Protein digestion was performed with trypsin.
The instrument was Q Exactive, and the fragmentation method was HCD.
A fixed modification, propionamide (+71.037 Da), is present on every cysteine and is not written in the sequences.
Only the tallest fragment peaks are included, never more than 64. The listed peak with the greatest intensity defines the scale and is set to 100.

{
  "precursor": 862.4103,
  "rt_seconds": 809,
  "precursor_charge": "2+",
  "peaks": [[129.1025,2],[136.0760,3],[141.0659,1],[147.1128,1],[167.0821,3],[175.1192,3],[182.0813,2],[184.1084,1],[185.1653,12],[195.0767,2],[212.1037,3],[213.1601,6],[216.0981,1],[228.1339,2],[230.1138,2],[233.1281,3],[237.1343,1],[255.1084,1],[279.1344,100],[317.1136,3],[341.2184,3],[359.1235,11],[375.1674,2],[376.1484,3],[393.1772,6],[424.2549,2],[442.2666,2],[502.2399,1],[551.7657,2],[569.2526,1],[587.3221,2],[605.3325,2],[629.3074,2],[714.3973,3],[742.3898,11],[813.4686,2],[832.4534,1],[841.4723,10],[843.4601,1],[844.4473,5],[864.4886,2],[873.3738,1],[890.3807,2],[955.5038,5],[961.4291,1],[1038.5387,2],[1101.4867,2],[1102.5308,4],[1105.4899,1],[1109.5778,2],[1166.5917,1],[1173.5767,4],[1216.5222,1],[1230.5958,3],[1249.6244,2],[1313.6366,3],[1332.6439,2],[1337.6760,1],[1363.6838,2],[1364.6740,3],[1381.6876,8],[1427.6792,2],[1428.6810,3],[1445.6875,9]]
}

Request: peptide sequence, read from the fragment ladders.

The precursor at m/z 862.4103, charge 2+, has a neutral mass of 1722.806 Da.

The y ladder begins at 19.018 (water plus a proton) and is read from the C-terminus:
y1 182.0813: +163.0635 = Y
y2 279.1344: +97.0531 = P
y3 393.1772: +114.0428 = N
MH+ - last y ion: 1330.64 = a gap of unknown composition

The b series is read from the N-terminus and starts from a proton (1.007):
b2 213.1601: +212.1528 = a mass that would fit L/I + V
b3 341.2184: +128.0583 = Q
b4 442.2666: +101.0482 = T
b5 605.3325: +163.0659 = Y
b6 742.3898: +137.0573 = H
b8 955.5038: +213.1140 = a mass that would fit G + R, or N + V
b9 1102.5308: +147.0270 = M(+15.99)
b10 1173.5767: +71.0459 = A
b11 1230.5958: +57.0191 = G
b13 1445.6875: +215.0917 = a mass that would fit N + T, or Q + S
Gap from the last b ion to MH+ - H2O: 260.12 = a mass that would fit L/I + M(+15.99), or P + Y

The complement of y 393.1772 lies 101.05 from b 1230.5958: T

The steps fix [212.1528]QTYH[213.1140]M[Oxidation]AGTNPY, where a mass stands for residues that they leave open.

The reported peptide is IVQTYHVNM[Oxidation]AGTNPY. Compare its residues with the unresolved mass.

IV weighs 212.152, for the gap of 212.1528.
VN weighs 213.111, for the gap of 213.1140.
Its calculated mass is 1722.804 Da, and the precursor gives 1722.806.

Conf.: 99%
Assigned peaks:
136.0760  imm. Y
182.0813  y1
184.1084  int(NP-28)
185.1653  a2
212.1037  int(NP)
213.1601  b2
216.0981  int(TN)
228.1339  int(VQ)
230.1138  int(QT)
237.1343  int(HV)
279.1344  y2
341.2184  b3
375.1674  y3-18
376.1484  y3-17
393.1772  y3
424.2549  b4-18
442.2666  b4
587.3221  b5-18
605.3325  b5
714.3973  a6
742.3898  b6
955.5038  b8
1038.5387  b9-64
1101.4867  y10-18
1102.5308  b9
1109.5778  b10-64
1166.5917  b11-64
1173.5767  b10
1230.5958  b11
1313.6366  b12-18
1381.6876  b13-64
1427.6792  b13-18
1428.6810  b13-18 isotope
1445.6875  b13